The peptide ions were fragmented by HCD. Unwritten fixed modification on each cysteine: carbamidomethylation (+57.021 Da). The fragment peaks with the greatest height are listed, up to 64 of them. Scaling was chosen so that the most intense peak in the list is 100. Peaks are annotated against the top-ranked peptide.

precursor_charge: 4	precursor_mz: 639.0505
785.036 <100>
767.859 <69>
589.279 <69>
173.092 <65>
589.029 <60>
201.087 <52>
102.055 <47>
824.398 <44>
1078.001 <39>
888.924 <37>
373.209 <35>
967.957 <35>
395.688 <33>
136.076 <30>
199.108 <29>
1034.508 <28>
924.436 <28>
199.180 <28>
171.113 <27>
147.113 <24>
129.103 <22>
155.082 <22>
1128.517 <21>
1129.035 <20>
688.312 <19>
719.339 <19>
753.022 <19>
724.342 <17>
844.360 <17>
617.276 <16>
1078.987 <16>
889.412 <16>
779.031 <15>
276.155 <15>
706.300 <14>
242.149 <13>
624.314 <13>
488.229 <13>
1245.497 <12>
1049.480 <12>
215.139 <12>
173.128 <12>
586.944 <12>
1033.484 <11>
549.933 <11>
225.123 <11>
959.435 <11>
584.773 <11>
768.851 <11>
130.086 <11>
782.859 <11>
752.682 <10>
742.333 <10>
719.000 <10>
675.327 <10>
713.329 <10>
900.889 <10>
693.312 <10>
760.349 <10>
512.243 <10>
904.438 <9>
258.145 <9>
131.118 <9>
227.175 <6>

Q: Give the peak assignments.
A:
ion	m/z
y1	147.113
y2	276.155
y6++	395.688
y12++	724.342
y13++	767.859
y13+++	512.243
y14++	824.398
y14+++	549.933
y15++	888.924
y16++	924.436
y17++	967.957
y18++	1049.480
y19++	1078.001
y19+++	719.000
y20++	1128.517
y20+++	752.682
y21+++	785.036
y21++++	589.029
b2	201.087
b7	706.300
y1-H2O	129.103
y1-NH3	130.086
y2-H2O	258.145
y17-NH3++	959.435
a2	173.092
int(GI)	171.113
int(PT)	199.108
imm E	102.055
imm Y	136.076
y21++++ isotope	589.279
y19+++ isotope	719.339
y20+++ isotope	753.022

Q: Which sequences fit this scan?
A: AEPTGYSAELSSEGIRDDRNEEK
ID confidence: high, 99%